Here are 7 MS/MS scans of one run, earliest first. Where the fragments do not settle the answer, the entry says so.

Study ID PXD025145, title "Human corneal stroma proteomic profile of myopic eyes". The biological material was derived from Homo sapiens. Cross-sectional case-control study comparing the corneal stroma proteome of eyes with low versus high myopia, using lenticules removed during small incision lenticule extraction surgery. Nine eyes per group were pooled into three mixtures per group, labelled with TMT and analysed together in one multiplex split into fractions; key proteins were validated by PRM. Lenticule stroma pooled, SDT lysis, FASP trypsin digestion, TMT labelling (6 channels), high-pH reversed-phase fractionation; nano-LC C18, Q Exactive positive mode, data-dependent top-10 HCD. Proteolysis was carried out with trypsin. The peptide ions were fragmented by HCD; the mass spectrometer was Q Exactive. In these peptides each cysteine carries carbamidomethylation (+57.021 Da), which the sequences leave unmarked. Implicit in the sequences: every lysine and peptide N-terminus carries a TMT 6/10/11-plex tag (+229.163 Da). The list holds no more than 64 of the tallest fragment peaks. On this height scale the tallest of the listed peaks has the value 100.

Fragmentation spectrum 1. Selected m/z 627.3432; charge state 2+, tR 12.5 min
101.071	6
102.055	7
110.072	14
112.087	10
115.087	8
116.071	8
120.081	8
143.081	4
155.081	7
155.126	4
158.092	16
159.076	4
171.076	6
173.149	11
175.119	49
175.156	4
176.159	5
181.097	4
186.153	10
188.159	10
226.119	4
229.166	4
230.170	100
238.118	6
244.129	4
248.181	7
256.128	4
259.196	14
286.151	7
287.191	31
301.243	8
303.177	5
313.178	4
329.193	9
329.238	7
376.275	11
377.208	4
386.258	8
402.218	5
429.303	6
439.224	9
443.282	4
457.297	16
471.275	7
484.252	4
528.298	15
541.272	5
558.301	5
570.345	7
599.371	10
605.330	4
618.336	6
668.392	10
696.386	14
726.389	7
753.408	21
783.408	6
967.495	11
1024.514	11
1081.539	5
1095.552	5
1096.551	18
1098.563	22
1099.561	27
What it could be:
- GPSGPAGPTGAR - 0.99
Labelled peaks: 112.087 R-NH3 immonium | 158.092 y(1)-NH3 | 175.119 y(1) | 226.119 internal-GPA | 230.170 cleaved tag | 238.118 internal-GPT-H2O | 256.128 internal-GPT | 259.196 a(1) | 286.151 y(3)-NH3 | 287.191 b(1) | 303.177 y(3) | 443.282 a(3) | 471.275 b(3) | 484.252 y(11)++ | 528.298 b(4) | 541.272 y(6)-NH3 | 558.301 y(6) | 618.336 precursor-H2O++ | 668.392 a(6) | 696.386 b(6) | 726.389 y(8) | 753.408 b(7) | 783.408 y(9) | 967.495 y(11)

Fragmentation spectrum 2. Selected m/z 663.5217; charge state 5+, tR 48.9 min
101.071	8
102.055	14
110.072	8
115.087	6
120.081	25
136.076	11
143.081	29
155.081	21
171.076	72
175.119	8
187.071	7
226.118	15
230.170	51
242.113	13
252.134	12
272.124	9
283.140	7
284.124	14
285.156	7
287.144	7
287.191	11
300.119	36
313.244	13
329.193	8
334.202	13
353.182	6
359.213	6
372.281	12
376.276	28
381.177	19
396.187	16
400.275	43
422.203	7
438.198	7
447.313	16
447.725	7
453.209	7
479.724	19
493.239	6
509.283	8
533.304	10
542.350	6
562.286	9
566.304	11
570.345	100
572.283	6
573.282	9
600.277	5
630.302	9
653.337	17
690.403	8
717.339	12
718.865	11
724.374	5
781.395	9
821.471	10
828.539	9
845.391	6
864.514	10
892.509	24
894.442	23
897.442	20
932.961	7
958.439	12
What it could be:
- GLP[Oxidation]GPPGAP[Oxidation]GPQGFQGPP[Oxidation]GEPGEP[Oxidation]GASGPM[Oxidation]GPR - 0.15
- GLP[Oxidation]GPPGAP[Oxidation]GPQGFQGPPGEP[Oxidation]GEP[Oxidation]GASGPM[Oxidation]GPR - 0.15
Labelled peaks, taking the likeliest candidate: 101.071 Q immonium | 102.055 E immonium | 120.081 F immonium | 175.119 y(1) | 226.118 internal-PGA | 230.170 cleaved tag | 242.113 internal-GAP[Oxidation] | 252.134 internal-GPP | 283.140 internal-GPQ | 284.124 internal-GEP | 287.144 y(5)++ | 287.191 b(1) | 300.119 internal-P[Oxidation]GE | 329.193 y(3) | 372.281 a(2) | 396.187 internal-P[Oxidation]GPQ | 400.275 b(2) | 422.203 internal-P[Oxidation]GPPG | 447.725 y(10)-CH4SO++ | 453.209 internal-P[Oxidation]GPQG | 479.724 y(10)++ | 493.239 internal-P[Oxidation]GPPGA | 509.283 y(5)-CH4SO | 542.350 a(4) | 566.304 y(6)-CH4SO | 570.345 b(4) | 573.282 y(5) | 600.277 internal-P[Oxidation]GPQGF | 630.302 y(6) | 653.337 y(7)-CH4SO | 717.339 y(7) | 724.374 y(8)-CH4SO | 781.395 y(9)-CH4SO | 821.471 b(7) | 845.391 y(9) | 864.514 a(8) | 892.509 b(8) | 894.442 y(10)-CH4SO | 958.439 y(10)

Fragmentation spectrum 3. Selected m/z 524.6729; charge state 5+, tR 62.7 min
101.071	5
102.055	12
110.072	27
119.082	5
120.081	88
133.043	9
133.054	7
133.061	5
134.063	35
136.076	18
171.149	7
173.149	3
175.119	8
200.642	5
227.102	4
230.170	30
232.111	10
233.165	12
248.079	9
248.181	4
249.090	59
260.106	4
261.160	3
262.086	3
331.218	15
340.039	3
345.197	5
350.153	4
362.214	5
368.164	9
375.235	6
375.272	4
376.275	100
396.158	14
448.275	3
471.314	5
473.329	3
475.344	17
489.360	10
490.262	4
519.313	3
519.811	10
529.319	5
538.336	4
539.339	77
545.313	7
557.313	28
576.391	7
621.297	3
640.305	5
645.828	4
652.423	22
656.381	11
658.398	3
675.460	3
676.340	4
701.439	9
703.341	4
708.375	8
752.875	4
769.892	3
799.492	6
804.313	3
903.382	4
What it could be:
- TPEVTCVVVDVSHEDPEVK with a sodium ion in place of a proton (+21.982 Da) (unlocalised) - 0.40
Labelled peaks: 102.055 E immonium | 110.072 H immonium | 133.043 C(cam) immonium | 230.170 cleaved tag | 331.218 b(1) | 376.275 y(1) | 475.344 y(2) | 529.319 a(3) | 557.313 b(3) | 656.381 b(4) | 701.439 y(4) | 703.341 y(10)++ | 752.875 y(11)++

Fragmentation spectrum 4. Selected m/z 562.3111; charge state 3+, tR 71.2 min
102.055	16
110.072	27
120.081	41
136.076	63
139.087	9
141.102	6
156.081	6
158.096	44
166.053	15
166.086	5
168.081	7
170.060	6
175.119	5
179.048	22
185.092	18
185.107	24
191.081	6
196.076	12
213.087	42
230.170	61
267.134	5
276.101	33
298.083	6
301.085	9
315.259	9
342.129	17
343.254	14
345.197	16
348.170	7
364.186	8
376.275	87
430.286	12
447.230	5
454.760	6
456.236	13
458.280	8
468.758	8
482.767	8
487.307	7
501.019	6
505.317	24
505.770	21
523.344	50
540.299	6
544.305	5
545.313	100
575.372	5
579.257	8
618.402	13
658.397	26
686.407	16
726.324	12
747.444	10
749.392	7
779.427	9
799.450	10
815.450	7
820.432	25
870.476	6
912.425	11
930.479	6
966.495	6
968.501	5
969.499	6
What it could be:
- ISN[Deamidated]IPDEYFK - 0.99
Labelled peaks: 102.055 E immonium | 120.081 F immonium | 136.076 Y immonium | 230.170 cleaved tag | 315.259 a(1) | 342.129 internal-PDE | 343.254 b(1) | 376.275 y(1) | 430.286 b(2) | 523.344 y(2) | 545.313 b(3) | 658.397 b(4) | 686.407 y(3) | 815.450 y(4) | 870.476 b(6) | 930.479 y(5)

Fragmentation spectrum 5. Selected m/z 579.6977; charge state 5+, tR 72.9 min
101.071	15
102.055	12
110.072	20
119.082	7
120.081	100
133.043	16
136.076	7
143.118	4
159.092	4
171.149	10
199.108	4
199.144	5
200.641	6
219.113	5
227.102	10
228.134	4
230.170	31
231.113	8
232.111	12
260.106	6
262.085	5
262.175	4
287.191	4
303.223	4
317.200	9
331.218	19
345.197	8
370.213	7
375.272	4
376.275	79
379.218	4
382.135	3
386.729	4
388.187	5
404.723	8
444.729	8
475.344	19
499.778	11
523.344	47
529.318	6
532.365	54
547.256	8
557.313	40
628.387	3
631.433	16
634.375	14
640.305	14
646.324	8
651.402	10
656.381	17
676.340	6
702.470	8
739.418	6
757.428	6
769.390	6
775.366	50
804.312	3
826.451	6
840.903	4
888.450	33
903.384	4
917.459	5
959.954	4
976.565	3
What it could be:
- TPEVTCVVVDVSHEDPEVQFK + a sodium ion in place of a proton (+21.982 Da) (site open) - 0.90
Labelled peaks: 101.071 Q immonium | 102.055 E immonium | 110.072 H immonium | 120.081 F immonium | 133.043 C(cam) immonium | 171.149 internal-VV-CO | 199.108 internal-PE-CO | 199.144 internal-VV | 227.102 internal-PE | 228.134 internal-VQ | 230.170 cleaved tag | 232.111 internal-CV-CO | 260.106 internal-CV | 262.085 internal-TC | 262.175 y(2)++ | 303.223 a(1) | 331.218 b(1) | 376.275 y(1) | 523.344 y(2) | 529.318 a(3) | 557.313 b(3) | 628.387 a(4) | 634.375 y(3)-NH3 | 651.402 y(3) | 656.381 b(4) | 739.418 b(5)-H2O | 757.428 b(5) | 840.903 y(12)++ | 917.459 b(6) | 959.954 b(15)++ | 976.565 y(6)

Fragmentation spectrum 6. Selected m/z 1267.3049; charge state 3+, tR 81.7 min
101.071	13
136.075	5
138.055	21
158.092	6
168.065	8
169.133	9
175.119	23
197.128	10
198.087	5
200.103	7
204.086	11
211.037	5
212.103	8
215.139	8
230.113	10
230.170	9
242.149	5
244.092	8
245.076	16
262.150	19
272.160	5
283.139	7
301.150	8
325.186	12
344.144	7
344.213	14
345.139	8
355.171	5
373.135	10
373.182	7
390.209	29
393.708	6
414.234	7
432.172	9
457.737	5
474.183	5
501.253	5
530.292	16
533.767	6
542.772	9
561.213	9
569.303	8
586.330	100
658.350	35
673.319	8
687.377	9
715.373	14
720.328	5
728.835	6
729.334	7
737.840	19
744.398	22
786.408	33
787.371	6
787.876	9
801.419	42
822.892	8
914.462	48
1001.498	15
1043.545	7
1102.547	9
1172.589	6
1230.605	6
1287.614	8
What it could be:
- NWQGAQSTQDEVAASAILTAQLDEELGGTPVQSR - 0.99
Labelled peaks: 101.071 Q immonium | 158.092 y(1)-NH3 | 169.133 internal-PV-CO | 175.119 y(1) | 197.128 internal-PV | 200.103 internal-AQ | 212.103 internal-TQ-H2O | 215.139 internal-LT | 230.113 internal-TQ | 230.170 cleaved tag | 242.149 internal-QL | 244.092 internal-QD | 245.076 internal-DE | 262.150 y(2) | 272.160 internal-SAI | 283.139 internal-TAQ-H2O | 301.150 internal-TAQ | 325.186 internal-PVQ | 344.144 internal-DEV | 344.213 b(1) | 345.139 internal-TQD | 373.135 internal-QDE | 373.182 y(3)-NH3 | 390.209 y(3) | 414.234 internal-LTAQ | 432.172 internal-STQD | 474.183 internal-TQDE | 530.292 b(2) | 569.303 y(5)-NH3 | 586.330 y(5) | 658.350 b(3) | 687.377 y(6) | 715.373 b(4) | 744.398 y(7) | 786.408 b(5) | 801.419 y(8) | 914.462 b(6) | 1001.498 b(7) | 1043.545 y(10) | 1102.547 b(8) | 1172.589 y(11) | 1230.605 b(9) | 1287.614 y(12)

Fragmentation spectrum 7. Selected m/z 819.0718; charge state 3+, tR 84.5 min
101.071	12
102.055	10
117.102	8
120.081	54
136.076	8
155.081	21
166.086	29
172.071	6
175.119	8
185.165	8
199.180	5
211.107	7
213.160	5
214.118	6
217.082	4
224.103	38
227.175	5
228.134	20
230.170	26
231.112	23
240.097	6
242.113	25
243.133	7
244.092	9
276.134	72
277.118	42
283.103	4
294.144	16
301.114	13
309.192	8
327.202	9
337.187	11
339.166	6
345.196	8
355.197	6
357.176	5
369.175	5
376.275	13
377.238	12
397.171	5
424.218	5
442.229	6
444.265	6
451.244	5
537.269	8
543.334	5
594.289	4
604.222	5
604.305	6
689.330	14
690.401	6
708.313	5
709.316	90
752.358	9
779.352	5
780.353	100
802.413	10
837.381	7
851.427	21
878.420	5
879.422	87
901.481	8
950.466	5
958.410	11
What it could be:
- FCGDAVPGSISSEGNELLVQF - 0.90
Labelled peaks: 101.071 Q immonium | 102.055 E immonium | 120.081 F immonium | 155.081 internal-PG | 166.086 y(1) | 172.071 internal-GN | 185.165 internal-LV-CO | 199.180 internal-LL-CO | 213.160 internal-LV | 217.082 internal-SE | 224.103 internal-PGS-H2O | 227.175 internal-LL | 228.134 internal-VQ | 230.170 cleaved tag | 242.113 internal-PGS | 243.133 internal-EL | 244.092 internal-NE | 276.134 y(2)-H2O | 277.118 y(2)-NH3 | 283.103 internal-EGN-H2O | 294.144 y(2) | 301.114 internal-EGN | 339.166 internal-NEL-H2O | 355.197 internal-PGSI | 357.176 internal-NEL | 377.238 b(1) | 442.229 internal-PGSIS | 537.269 b(2) | 594.289 b(3) | 709.316 b(4) | 752.358 a(5) | 780.353 b(5) | 851.427 a(6) | 879.422 b(6) | 901.481 y(8)-H2O